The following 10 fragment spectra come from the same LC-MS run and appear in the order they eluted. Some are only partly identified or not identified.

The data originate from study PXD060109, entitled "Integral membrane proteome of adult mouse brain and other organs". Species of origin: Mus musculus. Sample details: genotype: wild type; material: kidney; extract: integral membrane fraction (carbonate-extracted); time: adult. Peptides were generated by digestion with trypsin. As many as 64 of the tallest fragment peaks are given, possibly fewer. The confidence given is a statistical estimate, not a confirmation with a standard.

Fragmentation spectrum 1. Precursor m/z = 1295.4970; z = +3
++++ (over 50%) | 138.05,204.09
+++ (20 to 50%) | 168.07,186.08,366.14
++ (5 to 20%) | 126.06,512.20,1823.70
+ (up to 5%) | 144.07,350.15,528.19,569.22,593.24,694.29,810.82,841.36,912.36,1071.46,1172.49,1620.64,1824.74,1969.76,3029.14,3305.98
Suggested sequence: SC[+57.0215]NSTTEFTC[+57.0215]SNGR carrying about 2264 Da of N-glycan of unsettled composition
Estimated probability: 90%
Runners-up: none
Precursor neutral mass: 3883.469 Da
Interpreted peaks: {"HexNAc oxonium": 204.09, "HexNAc fragment oxonium": 138.05, "HexNAc-2H2O oxonium": 168.07, "HexHexNAc oxonium": 366.14, "HexNAc-H2O oxonium": 186.08, "Y1": 1823.70, "HexHexNAcFuc oxonium": 512.20, "HexNAc fragment oxonium": 144.07, "Y1²⁺": 912.36, "Y1+Fuc": 1969.76, "y7": 841.36, "y6": 694.29, "Y0²⁺": 810.82, "Y0": 1620.64, "Hex2HexNAc oxonium": 528.19, "y5": 593.24, "y9": 1071.46, "y10": 1172.49}

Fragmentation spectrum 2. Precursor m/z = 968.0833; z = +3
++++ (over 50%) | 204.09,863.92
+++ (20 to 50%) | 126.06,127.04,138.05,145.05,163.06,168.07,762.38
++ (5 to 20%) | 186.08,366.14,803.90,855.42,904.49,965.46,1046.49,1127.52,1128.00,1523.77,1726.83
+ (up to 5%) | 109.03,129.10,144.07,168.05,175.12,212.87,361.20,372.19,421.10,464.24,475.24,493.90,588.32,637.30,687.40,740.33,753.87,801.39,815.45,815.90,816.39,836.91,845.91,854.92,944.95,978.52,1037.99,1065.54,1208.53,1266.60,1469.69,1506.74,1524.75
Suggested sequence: KEN[+1378.4757]SSYQVINWR
Estimated probability: 90%
Runners-up: none
PTMs: an N-glycan of composition HexNAc2Hex6 on N3; Molecular formula: C119H188N22O61; Monoisotopic mass: 2901.2285 Da; Matched intensity: 67%; Protein: UDP-glucuronosyltransferase 3A1 (Ugt3a1, Q3UP75); Residues: 68-79; Precursor neutral mass: 2901.228 Da
Interpreted peaks: {"Y1²⁺": 863.92, "HexNAc oxonium": 204.09, "HexNAc fragment oxonium": 138.05, "HexNAc-2H2O oxonium": 168.07, "Y0²⁺": 762.38, "Y2²⁺": 965.46, "Y3²⁺": 1046.49, "Y1": 1726.83, "HexNAc-H2O oxonium": 186.08, "HexHexNAc oxonium": 366.14, "Y0": 1523.77, "Y4²⁺": 1127.52, "y4": 588.32, "y3": 475.24, "Y5²⁺": 1208.53, "y6": 815.45, "y2": 361.20, "y8": 1065.54, "HexNAc fragment oxonium": 144.07, "y1": 175.12, "y5": 687.40, "y7": 978.52, "b3": 372.19}

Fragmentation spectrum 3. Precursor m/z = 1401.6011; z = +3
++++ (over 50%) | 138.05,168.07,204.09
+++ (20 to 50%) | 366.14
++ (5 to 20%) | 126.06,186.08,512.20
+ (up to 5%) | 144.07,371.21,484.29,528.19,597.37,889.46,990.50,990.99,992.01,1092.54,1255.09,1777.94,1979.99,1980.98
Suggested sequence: unassigned
Precursor neutral mass: 4201.781 Da

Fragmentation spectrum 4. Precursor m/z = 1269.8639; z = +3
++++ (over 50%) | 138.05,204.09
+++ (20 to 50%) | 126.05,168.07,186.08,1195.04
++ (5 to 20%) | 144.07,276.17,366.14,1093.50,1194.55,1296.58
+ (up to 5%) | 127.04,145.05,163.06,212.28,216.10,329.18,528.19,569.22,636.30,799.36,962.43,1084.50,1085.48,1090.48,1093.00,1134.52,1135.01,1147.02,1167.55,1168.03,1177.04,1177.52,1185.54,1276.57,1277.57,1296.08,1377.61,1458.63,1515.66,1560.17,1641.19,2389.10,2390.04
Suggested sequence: SQLVN[+1622.5816]ETHWQYYGTSDTR
Estimated probability: 90%
Runners-up: none
PTMs: an N-glycan of composition HexNAc4Hex5 on N5; Molecular formula: C157H239N31O78; Monoisotopic mass: 3806.5688 Da; Matched intensity: 80%; Protein: Sushi domain-containing protein 2 (Susd2, Q9DBX3); Residues: 155-172; Precursor neutral mass: 3806.570 Da
Interpreted peaks: {"HexNAc oxonium": 204.09, "HexNAc fragment oxonium": 138.05, "HexNAc-H2O oxonium": 186.08, "HexNAc-2H2O oxonium": 168.07, "Y1²⁺ 13C": 1195.04, "HexHexNAc oxonium": 366.14, "Y1²⁺": 1194.55, "HexNAc fragment oxonium": 144.07, "Y0²⁺ 13C": 1093.50, "Y2²⁺ 13C": 1296.58, "y2": 276.17, "Y0²⁺": 1093.00, "Y2²⁺": 1296.08, "y6": 636.30, "y10 13C": 1277.57, "y8": 962.43, "y10": 1276.57, "y7": 799.36, "y9": 1090.48, "b3": 329.18, "b2": 216.10, "Hex2HexNAc oxonium": 528.19}

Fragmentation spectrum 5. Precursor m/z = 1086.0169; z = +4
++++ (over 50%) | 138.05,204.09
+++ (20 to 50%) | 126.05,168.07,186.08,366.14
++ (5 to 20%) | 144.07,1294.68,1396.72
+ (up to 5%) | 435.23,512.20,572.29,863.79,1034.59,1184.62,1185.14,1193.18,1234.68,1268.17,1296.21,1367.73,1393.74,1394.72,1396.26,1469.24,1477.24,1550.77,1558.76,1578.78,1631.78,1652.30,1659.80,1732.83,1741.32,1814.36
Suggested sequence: VVLVNTTHKPFDIHVLHPYR carrying about 1956 Da of N-glycan of unsettled composition
Estimated probability: 90%
Runners-up: none
Precursor neutral mass: 4340.038 Da
Interpreted peaks: {"HexNAc oxonium": 204.09, "HexNAc fragment oxonium": 138.05, "HexNAc-2H2O oxonium": 168.07, "HexNAc-H2O oxonium": 186.08, "HexHexNAc oxonium": 366.14, "Y1²⁺": 1294.68, "HexNAc fragment oxonium": 144.07, "Y1+Fuc²⁺": 1367.73, "Y2²⁺": 1396.26, "y8": 1034.59, "y11": 1393.74, "Y0²⁺": 1193.18, "HexHexNAcFuc oxonium": 512.20, "y3": 435.23, "Y3²⁺": 1477.24, "y4": 572.29}

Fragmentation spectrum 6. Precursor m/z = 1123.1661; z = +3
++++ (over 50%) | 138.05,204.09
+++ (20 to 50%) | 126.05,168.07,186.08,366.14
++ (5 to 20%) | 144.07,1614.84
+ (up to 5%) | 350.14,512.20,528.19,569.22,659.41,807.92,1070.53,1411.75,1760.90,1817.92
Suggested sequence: no peptide assigned
Precursor neutral mass: 3366.476 Da

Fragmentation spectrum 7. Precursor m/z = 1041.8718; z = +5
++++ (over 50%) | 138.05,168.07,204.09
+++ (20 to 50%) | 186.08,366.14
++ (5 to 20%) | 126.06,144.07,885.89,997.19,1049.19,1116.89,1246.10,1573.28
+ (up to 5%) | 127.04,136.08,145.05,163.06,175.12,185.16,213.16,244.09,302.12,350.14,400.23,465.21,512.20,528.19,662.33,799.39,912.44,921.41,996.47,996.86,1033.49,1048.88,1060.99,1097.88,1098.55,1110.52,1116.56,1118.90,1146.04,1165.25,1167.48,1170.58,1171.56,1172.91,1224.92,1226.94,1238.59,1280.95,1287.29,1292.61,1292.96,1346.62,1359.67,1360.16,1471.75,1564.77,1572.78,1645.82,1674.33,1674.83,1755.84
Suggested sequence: VLINFFVGTDDKNSTQHIIHFDQPR, glycosylated (about 2264 Da of glycan, composition uncertain)
Estimated probability: 90%
Runners-up: none
Precursor neutral mass: 5204.323 Da
Interpreted peaks: {"HexNAc oxonium": 204.09, "HexNAc fragment oxonium": 138.05, "HexNAc-2H2O oxonium": 168.07, "HexHexNAc oxonium": 366.14, "HexNAc-H2O oxonium": 186.08, "Y2³⁺ 13C": 1116.89, "Y1²⁺ 13C": 1573.28, "HexNAc fragment oxonium": 144.07, "y3": 400.23, "HexHexNAcFuc oxonium": 512.20, "Y2²⁺ 13C": 1674.83, "Y1³⁺": 1048.88, "Y1²⁺": 1572.78, "Y2³⁺": 1116.56, "b2": 213.16, "internal-DQ": 244.09, "Y1+Fuc²⁺": 1645.82, "Hex2HexNAc oxonium": 528.19, "Y3³⁺": 1170.58, "a2": 185.16, "y6": 799.39, "y1": 175.12, "Y2+Fuc³⁺": 1165.25, "Y2²⁺": 1674.33, "y5": 662.33}

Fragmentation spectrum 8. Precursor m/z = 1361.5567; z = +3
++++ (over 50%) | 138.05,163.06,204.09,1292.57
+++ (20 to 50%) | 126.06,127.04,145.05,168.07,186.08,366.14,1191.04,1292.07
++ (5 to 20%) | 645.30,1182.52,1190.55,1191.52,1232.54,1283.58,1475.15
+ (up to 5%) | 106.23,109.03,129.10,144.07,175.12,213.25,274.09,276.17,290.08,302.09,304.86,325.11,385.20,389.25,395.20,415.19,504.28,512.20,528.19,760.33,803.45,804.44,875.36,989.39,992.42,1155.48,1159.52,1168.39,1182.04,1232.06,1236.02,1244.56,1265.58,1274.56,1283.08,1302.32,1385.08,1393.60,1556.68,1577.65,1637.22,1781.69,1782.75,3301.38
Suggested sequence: FKLDWLGNC[+57.0215]SGLNDDSYGYR plus an N-glycan near 1703 Da; its composition is open
Estimated probability: 90%
Runners-up: none
Precursor neutral mass: 4081.648 Da
Interpreted peaks: {"HexNAc oxonium": 204.09, "HexNAc fragment oxonium": 138.05, "Y1²⁺ 13C": 1292.57, "HexNAc-2H2O oxonium": 168.07, "Y1²⁺": 1292.07, "HexHexNAc oxonium": 366.14, "HexNAc-H2O oxonium": 186.08, "Y0²⁺": 1190.55, "y5": 645.30, "HexNAc fragment oxonium": 144.07, "y6": 760.33, "b6": 803.45, "y3": 395.20, "y10": 1159.52, "Hex2HexNAc oxonium": 528.19, "y8": 989.39, "Y2²⁺": 1393.60, "b4": 504.28, "b3": 389.25, "b2": 276.17, "y14": 1577.65, "y7": 875.36, "y1": 175.12}

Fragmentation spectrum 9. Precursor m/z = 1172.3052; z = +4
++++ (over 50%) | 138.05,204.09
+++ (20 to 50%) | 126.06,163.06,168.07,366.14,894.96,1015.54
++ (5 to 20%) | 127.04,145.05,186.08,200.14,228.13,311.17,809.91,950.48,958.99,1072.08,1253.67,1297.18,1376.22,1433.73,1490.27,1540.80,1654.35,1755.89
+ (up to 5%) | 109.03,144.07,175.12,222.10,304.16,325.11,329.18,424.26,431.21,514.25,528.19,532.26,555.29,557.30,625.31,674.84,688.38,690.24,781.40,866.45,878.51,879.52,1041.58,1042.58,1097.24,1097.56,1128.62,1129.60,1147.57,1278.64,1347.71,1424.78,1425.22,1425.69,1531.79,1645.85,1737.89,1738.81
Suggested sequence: N[+1378.4757]LTIDGTSYSLILQGLGNVVALDFDRVEER
Estimated probability: 90%
Runners-up: none
PTMs: an N-glycan of composition HexNAc2Hex6 on N1; Molecular formula: C197H321N41O89; Monoisotopic mass: 4685.1853 Da; Matched intensity: 75%; Protein: Low-density lipoprotein receptor-related protein 2 (Lrp2, A2ARV4); Residues: 3213-3242; Precursor neutral mass: 4685.192 Da
Interpreted peaks: {"HexNAc oxonium": 204.09, "HexNAc fragment oxonium": 138.05, "HexNAc-2H2O oxonium": 168.07, "y16²⁺": 894.96, "y18²⁺": 1015.54, "HexHexNAc oxonium": 366.14, "HexNAc-H2O oxonium": 186.08, "Y0²⁺": 1654.35, "y26²⁺": 1433.73, "y17²⁺": 958.99, "y25²⁺": 1376.22, "y19²⁺": 1072.08, "Y1²⁺": 1755.89, "y14²⁺": 809.91, "y28²⁺": 1540.80, "b2": 228.13, "y27²⁺": 1490.27, "y7": 950.48, "a2": 200.14, "y23²⁺": 1297.18, "b3-H2O": 311.17, "y22²⁺": 1253.67, "y15²⁺": 866.45, "HexNAc fragment oxonium": 144.07, "y20²⁺": 1128.62, "Hex2HexNAc oxonium": 528.19, "b3": 329.18, "y2": 304.16, "b4-H2O": 424.26, "y5": 688.38, "y13²⁺": 781.40, "y24²⁺": 1347.71, "y1": 175.12, "b11-H2O": 1147.57, "y26-NH3²⁺": 1425.22, "y11²⁺": 674.84, "y10²⁺": 625.31, "y28-H2O²⁺": 1531.79}

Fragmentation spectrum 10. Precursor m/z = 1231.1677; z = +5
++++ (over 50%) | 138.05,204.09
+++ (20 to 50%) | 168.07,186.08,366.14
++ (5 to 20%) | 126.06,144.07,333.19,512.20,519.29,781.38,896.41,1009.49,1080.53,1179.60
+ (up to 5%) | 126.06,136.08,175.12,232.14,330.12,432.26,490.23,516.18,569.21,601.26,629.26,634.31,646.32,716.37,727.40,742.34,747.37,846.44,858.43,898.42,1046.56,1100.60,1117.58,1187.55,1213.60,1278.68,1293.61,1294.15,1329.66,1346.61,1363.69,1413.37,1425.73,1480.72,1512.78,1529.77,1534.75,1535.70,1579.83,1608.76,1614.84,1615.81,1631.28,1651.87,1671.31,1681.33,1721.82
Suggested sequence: DKIIMDNITAHTHNIYSLVQDVSFVVALDFDSVTGR carrying about 2118 Da of N-glycan of unsettled composition
Estimated probability: 90%
Runners-up: none
Precursor neutral mass: 6150.802 Da
Interpreted peaks: {"HexNAc oxonium": 204.09, "HexNAc fragment oxonium": 138.05, "HexNAc-2H2O oxonium": 168.07, "HexHexNAc oxonium": 366.14, "HexNAc-H2O oxonium": 186.08, "y8": 896.41, "y9": 1009.49, "y10": 1080.53, "y11": 1179.60, "y7": 781.38, "HexNAc fragment oxonium": 144.07, "HexHexNAcFuc oxonium": 512.20, "y3": 333.19, "y5": 519.29, "y2": 232.14, "y6": 634.31, "Y3³⁺": 1534.75, "y14": 1512.78, "y12": 1278.68, "y1": 175.12, "y4": 432.26, "y13": 1425.73, "Y2³⁺": 1480.72, "immonium Y": 136.08, "b6": 716.37}